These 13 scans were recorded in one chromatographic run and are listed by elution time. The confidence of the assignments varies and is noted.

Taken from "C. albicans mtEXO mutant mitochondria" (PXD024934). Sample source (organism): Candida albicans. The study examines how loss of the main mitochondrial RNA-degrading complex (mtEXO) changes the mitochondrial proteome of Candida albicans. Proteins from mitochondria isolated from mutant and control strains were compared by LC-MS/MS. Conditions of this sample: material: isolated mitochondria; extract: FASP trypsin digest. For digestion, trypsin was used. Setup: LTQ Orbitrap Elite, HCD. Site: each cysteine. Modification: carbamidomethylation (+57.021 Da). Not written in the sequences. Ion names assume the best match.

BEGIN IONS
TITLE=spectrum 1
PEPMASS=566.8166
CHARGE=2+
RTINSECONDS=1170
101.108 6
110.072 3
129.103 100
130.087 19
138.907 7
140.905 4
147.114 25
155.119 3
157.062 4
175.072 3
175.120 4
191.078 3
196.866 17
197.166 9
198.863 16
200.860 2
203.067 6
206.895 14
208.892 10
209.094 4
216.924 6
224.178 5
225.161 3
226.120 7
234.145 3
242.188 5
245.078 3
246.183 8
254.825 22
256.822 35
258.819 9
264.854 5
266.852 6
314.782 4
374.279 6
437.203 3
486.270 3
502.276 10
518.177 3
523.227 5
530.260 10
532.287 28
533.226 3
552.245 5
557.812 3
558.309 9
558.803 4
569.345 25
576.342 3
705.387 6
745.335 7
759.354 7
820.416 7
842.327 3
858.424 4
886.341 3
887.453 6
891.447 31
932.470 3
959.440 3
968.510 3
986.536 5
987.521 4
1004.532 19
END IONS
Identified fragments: 147.114 (y1+), 246.183 (y2+), 374.279 (y3+), 576.342 (y5+), 705.387 (y6+), 820.416 (y7+), 891.447 (y8+), 1004.532 (y9+), 242.188 (b2+), 759.354 (b7+), 887.453 (b8+), 129.103 (y1-H2O+), 130.087 (y1-NH3+), 224.178 (b2-H2O+), 225.161 (b2-NH3+), 968.510 (b9-H2O+), 101.108 (a1+), 557.812 (parent-H2O++), 558.309 (parent-NH3++)
Proposed peptide: KLADESDKVK
Estimated probability: 0.99
Could also be: nothing close
Calculated mass: 1131.6136 Da; Bond coverage: 8 of 9; Neutral mass: 1131.619 Da

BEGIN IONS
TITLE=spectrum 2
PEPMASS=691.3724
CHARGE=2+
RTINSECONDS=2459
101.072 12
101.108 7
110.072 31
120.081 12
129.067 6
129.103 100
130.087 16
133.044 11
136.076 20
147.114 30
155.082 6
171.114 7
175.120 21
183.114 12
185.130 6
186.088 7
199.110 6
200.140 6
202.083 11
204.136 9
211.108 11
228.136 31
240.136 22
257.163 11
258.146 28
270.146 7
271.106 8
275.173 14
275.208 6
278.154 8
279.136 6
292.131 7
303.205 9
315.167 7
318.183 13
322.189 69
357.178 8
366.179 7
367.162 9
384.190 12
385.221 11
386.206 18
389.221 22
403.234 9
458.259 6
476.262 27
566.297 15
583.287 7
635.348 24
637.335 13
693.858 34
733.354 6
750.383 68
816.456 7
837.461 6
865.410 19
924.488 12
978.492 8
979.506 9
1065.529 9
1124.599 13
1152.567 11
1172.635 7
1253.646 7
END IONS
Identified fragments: 147.114 (y1+), 275.173 (y2+), 403.234 (y3+), 566.297 (y4+), 637.335 (y5+), 837.461 (y7+), 924.488 (y8+), 1124.599 (y10+), 1253.646 (y11+), 258.146 (b2+), 458.259 (b4+), 816.456 (b8+), 979.506 (b9+), 129.103 (y1-H2O+), 130.087 (y1-NH3+), 257.163 (y2-H2O+), 385.221 (y3-H2O+), 386.206 (y3-NH3+), 240.136 (b2-H2O+), 101.108 (a1+), 101.072 (immonium Q), 136.076 (immonium Y)
Proposed peptide: KESLSSIAYQQK
Estimated probability: 0.99
Could also be: nothing close
Calculated mass: 1380.7249 Da; Bond coverage: 9 of 11; Neutral mass: 1380.730 Da

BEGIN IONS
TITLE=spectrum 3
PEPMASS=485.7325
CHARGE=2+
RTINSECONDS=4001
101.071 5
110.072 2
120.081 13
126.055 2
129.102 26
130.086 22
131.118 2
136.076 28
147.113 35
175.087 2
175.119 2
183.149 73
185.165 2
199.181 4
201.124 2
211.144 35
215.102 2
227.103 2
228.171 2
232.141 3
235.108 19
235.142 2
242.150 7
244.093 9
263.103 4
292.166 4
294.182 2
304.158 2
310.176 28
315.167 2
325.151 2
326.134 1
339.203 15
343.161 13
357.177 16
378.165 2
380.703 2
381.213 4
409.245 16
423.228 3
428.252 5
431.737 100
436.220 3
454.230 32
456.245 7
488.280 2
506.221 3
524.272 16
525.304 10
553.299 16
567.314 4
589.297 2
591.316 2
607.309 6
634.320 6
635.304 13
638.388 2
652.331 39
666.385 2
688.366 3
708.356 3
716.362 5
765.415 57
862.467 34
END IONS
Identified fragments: 147.113 (y1+), 294.182 (y2+), 381.213 (y3+), 607.309 (y5+), 304.158 (y5++), 708.356 (y6+), 263.103 (b2+), 129.102 (y1-H2O+), 130.086 (y1-NH3+), 589.297 (y5-H2O+), 235.108 (a2+), 120.081 (immonium F)
Proposed peptide: DFTPESFK
Estimated probability: 0.90
Could also be: nothing close
Calculated mass: 969.4444 Da; Bond coverage: 5 of 7; Neutral mass: 969.450 Da

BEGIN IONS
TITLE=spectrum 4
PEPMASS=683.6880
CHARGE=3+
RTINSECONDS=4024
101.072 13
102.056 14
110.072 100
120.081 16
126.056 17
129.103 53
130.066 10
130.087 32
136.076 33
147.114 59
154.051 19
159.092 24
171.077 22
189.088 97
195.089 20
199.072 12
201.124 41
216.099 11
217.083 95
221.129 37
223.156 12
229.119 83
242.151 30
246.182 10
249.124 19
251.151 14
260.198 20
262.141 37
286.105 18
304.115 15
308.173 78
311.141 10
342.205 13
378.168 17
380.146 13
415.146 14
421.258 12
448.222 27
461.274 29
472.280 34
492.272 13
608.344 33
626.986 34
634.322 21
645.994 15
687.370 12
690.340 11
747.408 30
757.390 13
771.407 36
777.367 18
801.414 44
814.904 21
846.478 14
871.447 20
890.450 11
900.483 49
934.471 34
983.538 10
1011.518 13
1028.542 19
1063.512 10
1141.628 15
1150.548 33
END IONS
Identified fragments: 147.114 (y1+), 262.141 (y2+), 448.222 (y3+), 634.322 (y5+), 747.408 (y6+), 846.478 (y7+), 983.538 (y8+), 492.272 (y8++), 757.390 (y13++), 814.904 (y14++), 871.447 (y15++), 626.986 (y16+++), 645.994 (y17+++), 308.173 (b3+), 421.258 (b4+), 801.414 (b15++), 129.103 (y1-H2O+), 130.087 (y1-NH3+), 216.099 (y3-NH3++), 102.056 (immonium E), 110.072 (immonium H), 159.092 (immonium W)
Proposed peptide: LGHLDSEGKEHVLSVWDK
Estimated probability: 0.99
Could also be: nothing close
Calculated mass: 2048.0327 Da; Bond coverage: 12 of 17; Neutral mass: 2048.042 Da
Probably mixed in: SESEYYFSQVK, 2+, precursor 683.82. Ions: 217.083 (b2+), 246.182 (y2+), 304.115 (b3+), 461.274 (y4+), 608.344 (y5+), 771.407 (y6+), 934.471 (y7+), 1063.512 (y8+), 1150.548 (y9+)

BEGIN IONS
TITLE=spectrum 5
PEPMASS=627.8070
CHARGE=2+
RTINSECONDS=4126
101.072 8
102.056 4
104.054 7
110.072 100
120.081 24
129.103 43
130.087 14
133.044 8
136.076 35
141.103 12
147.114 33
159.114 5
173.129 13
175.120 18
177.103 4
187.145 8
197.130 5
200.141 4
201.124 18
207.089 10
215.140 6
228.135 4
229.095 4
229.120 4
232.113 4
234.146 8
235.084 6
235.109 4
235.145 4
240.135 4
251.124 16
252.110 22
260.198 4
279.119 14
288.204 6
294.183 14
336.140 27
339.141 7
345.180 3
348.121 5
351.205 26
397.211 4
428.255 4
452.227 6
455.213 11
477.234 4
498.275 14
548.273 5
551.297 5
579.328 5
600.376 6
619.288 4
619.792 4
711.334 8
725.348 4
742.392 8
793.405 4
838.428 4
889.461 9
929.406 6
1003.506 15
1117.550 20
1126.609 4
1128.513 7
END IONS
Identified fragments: 175.120 (y1+), 579.328 (y5+), 742.392 (y6+), 889.461 (y7+), 1003.506 (y8+), 1117.550 (y9+), 252.110 (b2+), 235.084 (b2-NH3+), 619.288 (parent-NH3++), 110.072 (immonium H), 120.081 (immonium F), 136.076 (immonium Y), 619.792 (parent-NH3++ 13C)
Proposed peptide: HNNFYSAFVR
Estimated probability: 0.99
Could also be: nothing close
Calculated mass: 1253.5942 Da; Bond coverage: 6 of 9; Neutral mass: 1253.599 Da

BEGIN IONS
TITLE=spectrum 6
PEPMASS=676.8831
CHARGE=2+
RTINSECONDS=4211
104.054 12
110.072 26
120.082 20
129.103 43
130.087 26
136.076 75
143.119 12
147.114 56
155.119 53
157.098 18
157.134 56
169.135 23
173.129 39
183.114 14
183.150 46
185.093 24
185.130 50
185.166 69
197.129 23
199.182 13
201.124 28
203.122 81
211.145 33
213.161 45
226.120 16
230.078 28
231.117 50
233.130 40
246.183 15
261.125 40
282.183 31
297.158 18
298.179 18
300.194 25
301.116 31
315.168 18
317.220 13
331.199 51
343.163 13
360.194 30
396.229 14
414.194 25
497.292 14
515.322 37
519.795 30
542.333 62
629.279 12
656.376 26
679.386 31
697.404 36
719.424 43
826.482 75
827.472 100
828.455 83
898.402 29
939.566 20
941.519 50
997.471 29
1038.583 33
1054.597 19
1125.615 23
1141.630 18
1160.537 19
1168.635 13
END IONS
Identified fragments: 147.114 (y1+), 246.183 (y2+), 317.220 (y3+), 542.333 (y5+), 656.376 (y6+), 826.482 (y8+), 939.566 (y9+), 1054.597 (y10+), 1168.635 (y11+), 185.130 (b2+), 129.103 (y1-H2O+), 130.087 (y1-NH3+), 300.194 (y3-NH3+), 679.386 (b7-H2O+), 157.134 (a2+), 297.158 (int(PQA)), 301.116 (int(AND)), 343.163 (int(NDL)), 396.229 (int(PQAV))
Proposed peptide: IANDLGLNPQAVK
Estimated probability: 0.99
Could also be: nothing close
Calculated mass: 1351.7460 Da; Bond coverage: 9 of 12; Neutral mass: 1351.752 Da

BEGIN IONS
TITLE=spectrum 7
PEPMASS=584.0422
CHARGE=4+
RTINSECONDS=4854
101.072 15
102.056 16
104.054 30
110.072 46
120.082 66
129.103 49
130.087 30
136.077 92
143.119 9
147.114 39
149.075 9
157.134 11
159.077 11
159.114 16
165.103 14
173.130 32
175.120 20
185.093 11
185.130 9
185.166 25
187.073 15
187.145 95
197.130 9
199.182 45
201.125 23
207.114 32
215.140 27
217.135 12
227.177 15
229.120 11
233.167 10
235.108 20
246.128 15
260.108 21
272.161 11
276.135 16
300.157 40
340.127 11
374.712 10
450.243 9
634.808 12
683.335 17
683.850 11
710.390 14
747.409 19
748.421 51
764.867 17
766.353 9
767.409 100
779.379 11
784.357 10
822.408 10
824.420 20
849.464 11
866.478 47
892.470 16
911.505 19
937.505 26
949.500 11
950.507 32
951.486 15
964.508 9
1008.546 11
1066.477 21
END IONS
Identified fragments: 147.114 (y1+), 450.243 (y4+), 822.408 (y7+), 1066.477 (y9+), 227.177 (b2+), 129.103 (y1-H2O+), 130.087 (y1-NH3+), 199.182 (a2+), 272.161 (int(SIA)), 340.127 (int(DSH)), 102.056 (immonium E), 104.054 (immonium M), 110.072 (immonium H), 120.082 (immonium F)
Proposed peptide: ILDSHPFSIASVDEEDKTAMK
Estimated probability: 0.90
Could also be: nothing close
Calculated mass: 2332.1257 Da; Bond coverage: 5 of 20; Neutral mass: 2332.140 Da

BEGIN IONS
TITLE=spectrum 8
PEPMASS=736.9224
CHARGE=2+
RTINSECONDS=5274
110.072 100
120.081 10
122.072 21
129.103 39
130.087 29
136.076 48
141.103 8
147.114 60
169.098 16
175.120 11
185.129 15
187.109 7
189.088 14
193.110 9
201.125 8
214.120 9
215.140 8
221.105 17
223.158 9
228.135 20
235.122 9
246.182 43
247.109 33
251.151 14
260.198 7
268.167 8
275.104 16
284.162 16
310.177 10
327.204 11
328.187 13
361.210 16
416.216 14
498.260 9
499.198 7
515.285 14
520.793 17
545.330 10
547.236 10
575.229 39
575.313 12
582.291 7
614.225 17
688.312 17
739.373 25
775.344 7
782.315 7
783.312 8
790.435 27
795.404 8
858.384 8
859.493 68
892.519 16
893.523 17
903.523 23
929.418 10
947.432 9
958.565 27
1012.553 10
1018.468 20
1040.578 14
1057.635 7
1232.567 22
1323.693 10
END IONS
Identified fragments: 147.114 (y1+), 260.198 (y2+), 859.493 (y8+), 958.565 (y9+), 1057.635 (y10+), 189.088 (b2+), 416.216 (b4+), 515.285 (b5+), 129.103 (y1-H2O+), 130.087 (y1-NH3+), 284.162 (b3-H2O+), 498.260 (b5-NH3+), 327.204 (int(LNV))
Proposed peptide: STLNVVPTNSSLLK
Estimated probability: 0.90
Could also be: nothing close
Calculated mass: 1471.8246 Da; Bond coverage: 6 of 13; Neutral mass: 1471.830 Da

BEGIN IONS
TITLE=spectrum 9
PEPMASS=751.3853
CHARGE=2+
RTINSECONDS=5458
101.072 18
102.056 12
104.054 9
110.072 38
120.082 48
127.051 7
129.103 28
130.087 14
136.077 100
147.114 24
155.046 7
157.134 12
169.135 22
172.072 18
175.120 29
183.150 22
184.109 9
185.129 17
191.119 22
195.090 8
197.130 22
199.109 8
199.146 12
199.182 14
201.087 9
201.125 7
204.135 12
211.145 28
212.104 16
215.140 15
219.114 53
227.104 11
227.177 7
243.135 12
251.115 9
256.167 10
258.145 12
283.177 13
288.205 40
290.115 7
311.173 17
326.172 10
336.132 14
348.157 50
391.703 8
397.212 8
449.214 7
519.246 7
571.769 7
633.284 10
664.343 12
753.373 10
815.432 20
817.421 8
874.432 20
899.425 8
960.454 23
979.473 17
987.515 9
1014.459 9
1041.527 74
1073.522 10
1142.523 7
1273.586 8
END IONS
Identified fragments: 175.120 (y1+), 815.432 (y7+), 1041.527 (y9+), 219.114 (b2+), 348.157 (b3+), 191.119 (a2+), 102.056 (immonium E), 120.082 (immonium F)
Proposed peptide: FAEIPEPLTAEER
Estimated probability: 0.90
Could also be: nothing close
Calculated mass: 1500.7460 Da; Bond coverage: 5 of 12; Neutral mass: 1500.756 Da

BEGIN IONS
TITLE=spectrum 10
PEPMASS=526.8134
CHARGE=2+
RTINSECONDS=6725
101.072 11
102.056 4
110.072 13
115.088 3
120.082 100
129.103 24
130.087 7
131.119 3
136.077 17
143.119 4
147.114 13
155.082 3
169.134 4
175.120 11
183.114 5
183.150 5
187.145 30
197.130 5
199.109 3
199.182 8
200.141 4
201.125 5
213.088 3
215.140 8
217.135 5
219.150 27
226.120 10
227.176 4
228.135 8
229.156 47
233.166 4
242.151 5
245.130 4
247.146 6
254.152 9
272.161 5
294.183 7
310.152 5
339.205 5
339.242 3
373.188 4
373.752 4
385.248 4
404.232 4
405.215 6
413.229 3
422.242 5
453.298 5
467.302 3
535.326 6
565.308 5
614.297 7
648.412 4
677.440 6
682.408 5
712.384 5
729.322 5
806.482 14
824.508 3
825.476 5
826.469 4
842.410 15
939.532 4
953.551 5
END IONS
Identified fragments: 147.114 (y1+), 294.183 (y2+), 422.242 (y3+), 535.326 (y4+), 648.412 (y5+), 806.482 (y7+), 953.551 (y8+), 247.146 (b2+), 405.215 (b4+), 129.103 (y1-H2O+), 130.087 (y1-NH3+), 404.232 (y3-H2O+), 219.150 (a2+), 254.152 (int(GTL-H2O)), 272.161 (int(GTL)), 385.248 (int(GTLL)), 101.072 (immonium Q), 120.082 (immonium F)
Proposed peptide: VFGTLLQFK
Estimated probability: 0.99
Could also be: nothing close
Calculated mass: 1051.6066 Da; Bond coverage: 7 of 8; Neutral mass: 1051.612 Da

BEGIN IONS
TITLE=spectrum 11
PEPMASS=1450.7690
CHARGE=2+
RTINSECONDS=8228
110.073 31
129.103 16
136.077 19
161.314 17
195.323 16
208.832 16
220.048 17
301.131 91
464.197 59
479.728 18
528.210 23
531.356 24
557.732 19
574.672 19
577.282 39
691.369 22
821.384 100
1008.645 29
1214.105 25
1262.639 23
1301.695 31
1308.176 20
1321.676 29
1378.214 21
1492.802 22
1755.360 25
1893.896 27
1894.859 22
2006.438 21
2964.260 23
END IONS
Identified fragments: 531.356 (y5+), 1008.645 (y10+), 301.131 (b2+), 464.197 (b3+), 577.282 (b4+), 129.103 (y1-H2O+), 1262.639 (b22-H2O++), 110.073 (immonium H), 136.077 (immonium Y)
Proposed peptide: YHYLLEDLDEQGRPYPPGLITAVIK
Estimated probability: 0.60
Could also be: something unlisted, probability 0.40
Neutral mass: 2899.523 Da

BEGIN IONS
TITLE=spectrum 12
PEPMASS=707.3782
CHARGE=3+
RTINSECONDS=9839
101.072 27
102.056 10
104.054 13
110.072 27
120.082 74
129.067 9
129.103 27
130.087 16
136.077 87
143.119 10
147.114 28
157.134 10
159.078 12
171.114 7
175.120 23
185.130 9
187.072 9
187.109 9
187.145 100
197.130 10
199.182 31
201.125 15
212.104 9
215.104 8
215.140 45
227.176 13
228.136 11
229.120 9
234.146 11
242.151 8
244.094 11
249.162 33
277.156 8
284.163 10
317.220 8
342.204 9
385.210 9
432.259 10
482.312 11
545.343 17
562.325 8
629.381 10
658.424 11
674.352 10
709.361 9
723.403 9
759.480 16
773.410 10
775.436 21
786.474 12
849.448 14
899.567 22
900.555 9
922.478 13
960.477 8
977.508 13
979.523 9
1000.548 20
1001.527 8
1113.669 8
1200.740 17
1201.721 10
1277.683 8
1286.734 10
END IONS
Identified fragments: 175.120 (y1+), 432.259 (y4+), 545.343 (y5+), 658.424 (y6+), 759.480 (y7+), 1286.734 (y12+), 922.478 (y17++), 277.156 (b2+), 249.162 (a2+), 342.204 (int(DIL)), 102.056 (immonium E), 110.072 (immonium H), 120.082 (immonium F), 136.077 (immonium Y)
Proposed peptide: YLASDFHGEDILTLLSGIR
Estimated probability: 0.90
Could also be: nothing close
Calculated mass: 2119.0950 Da; Bond coverage: 7 of 18; Neutral mass: 2119.113 Da

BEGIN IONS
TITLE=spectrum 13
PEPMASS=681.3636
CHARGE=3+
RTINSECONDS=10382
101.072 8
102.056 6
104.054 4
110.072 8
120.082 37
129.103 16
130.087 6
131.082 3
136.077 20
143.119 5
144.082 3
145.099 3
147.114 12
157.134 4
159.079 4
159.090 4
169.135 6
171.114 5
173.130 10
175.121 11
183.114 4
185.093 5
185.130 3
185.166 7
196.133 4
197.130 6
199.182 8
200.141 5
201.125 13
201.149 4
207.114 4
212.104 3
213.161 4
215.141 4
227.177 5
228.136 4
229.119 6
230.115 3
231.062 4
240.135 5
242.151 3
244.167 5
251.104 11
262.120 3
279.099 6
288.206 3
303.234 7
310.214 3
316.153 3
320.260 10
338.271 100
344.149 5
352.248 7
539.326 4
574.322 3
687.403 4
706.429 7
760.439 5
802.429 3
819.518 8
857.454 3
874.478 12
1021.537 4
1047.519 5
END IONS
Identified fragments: 147.114 (y1+), 145.099 (y3++), 574.322 (y6+), 687.403 (y7+), 802.429 (y8+), 1047.519 (y11+), 230.115 (b2+), 539.326 (b5+), 129.103 (y1-H2O+), 130.087 (y1-NH3+), 200.141 (y2-H2O+), 201.125 (y2-NH3+), 212.104 (b2-H2O+), 101.072 (a1+), 1021.537 (parent++), 102.056 (immonium E), 104.054 (immonium M)
Proposed peptide: QTPVIVASAQGGMDIEGVAAK
Estimated probability: 0.90
Could also be: nothing close
Calculated mass: 2041.0514 Da; Bond coverage: 8 of 20; Neutral mass: 2041.069 Da